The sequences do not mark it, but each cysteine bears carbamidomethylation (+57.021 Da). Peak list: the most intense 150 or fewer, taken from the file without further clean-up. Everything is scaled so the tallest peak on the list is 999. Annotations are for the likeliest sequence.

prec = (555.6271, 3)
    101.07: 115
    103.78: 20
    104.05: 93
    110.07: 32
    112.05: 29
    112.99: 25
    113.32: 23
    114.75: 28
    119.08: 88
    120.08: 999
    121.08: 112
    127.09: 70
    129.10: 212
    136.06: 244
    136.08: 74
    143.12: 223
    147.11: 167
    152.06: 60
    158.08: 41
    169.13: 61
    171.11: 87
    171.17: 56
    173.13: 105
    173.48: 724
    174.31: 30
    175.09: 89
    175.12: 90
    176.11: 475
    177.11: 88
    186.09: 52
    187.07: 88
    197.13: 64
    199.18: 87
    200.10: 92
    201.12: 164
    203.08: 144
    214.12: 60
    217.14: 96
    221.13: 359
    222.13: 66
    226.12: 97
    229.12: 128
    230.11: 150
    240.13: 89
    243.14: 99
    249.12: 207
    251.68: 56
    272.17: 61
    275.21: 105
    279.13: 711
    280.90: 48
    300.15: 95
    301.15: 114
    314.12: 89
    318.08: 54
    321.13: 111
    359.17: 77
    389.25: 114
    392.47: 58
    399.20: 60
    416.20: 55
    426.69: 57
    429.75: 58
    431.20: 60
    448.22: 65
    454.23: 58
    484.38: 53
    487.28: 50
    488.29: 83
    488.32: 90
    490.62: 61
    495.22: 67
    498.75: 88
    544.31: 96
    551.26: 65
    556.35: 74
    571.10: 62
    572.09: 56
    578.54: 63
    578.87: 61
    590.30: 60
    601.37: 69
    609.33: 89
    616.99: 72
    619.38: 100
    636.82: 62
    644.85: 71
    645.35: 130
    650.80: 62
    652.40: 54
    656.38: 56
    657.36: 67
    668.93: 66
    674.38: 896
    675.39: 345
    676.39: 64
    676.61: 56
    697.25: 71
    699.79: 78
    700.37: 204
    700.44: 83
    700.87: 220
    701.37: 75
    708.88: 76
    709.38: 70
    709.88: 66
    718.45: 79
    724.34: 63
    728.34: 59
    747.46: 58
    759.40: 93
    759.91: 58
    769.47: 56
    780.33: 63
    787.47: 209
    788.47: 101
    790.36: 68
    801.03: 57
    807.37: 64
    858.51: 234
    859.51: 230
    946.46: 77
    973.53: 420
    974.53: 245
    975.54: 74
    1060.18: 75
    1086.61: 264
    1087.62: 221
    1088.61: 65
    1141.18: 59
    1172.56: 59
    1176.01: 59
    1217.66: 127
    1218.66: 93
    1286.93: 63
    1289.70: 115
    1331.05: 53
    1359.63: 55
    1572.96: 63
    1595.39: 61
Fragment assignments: immonium Q = 101.07, immonium M = 104.05, immonium F = 120.08, immonium F isotope = 121.08, y(1)-H2O+ = 129.10, y(1)+ = 147.11, a(2)+ = 221.13, a(2)+ isotope = 222.13, b(2)+ = 249.12, y(2)+ = 275.21, int. LDA = 300.15, int. TQA = 301.15, b(3)-H2O+ = 359.17, y(3)+ = 389.25, y(8)++ = 429.75, b(4)-NH3+ = 431.20, b(4)+ = 448.22, y(4)+ = 488.32, y(11)++ = 609.33, y(12)++ = 644.85, y(6)-H2O+ = 656.38, y(6)-NH3+ = 657.36, y(6)+ = 674.38, y(6)+ isotope = 675.39, y(6)+ 2nd isotope = 676.39, y(13)-NH3++ = 700.37, y(13)-NH3++ isotope = 700.87, y(13)-NH3++ 2nd isotope = 701.37, y(13)++ = 708.88, y(13)++ isotope = 709.38, y(13)++ 2nd isotope = 709.88, y(14)++ = 759.40, y(7)-H2O+ = 769.47, y(7)+ = 787.47, y(7)+ isotope = 788.47, b(7)+ = 807.37, y(8)+ = 858.51, y(8)+ isotope = 859.51, y(9)+ = 973.53, y(9)+ isotope = 974.53, y(9)+ 2nd isotope = 975.54, y(10)+ = 1086.61, y(10)+ isotope = 1087.62, y(10)+ 2nd isotope = 1088.61, y(11)+ = 1217.66, y(11)+ isotope = 1218.66
Plausible peptides: {"FTQAMLDALGEVNKK": "very strong"}
Modifications: none; Theoretical neutral mass: 1663.8603 Da; Intensity explained: 48%; Bond coverage: 13 of 14; From protein: DUF1641 domain-containing protein (K1I37_17305, T0BWD8); Stretches of unproven order: G10-E11

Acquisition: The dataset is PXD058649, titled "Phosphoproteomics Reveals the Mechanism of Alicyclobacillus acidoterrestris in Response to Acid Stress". The sample was prepared from Alicyclobacillus acidoterrestris. Sample conditions: material: cells; medium: AAM medium. For digestion, trypsin was used. Which instrument and fragmentation? Q Exactive HF and HCD.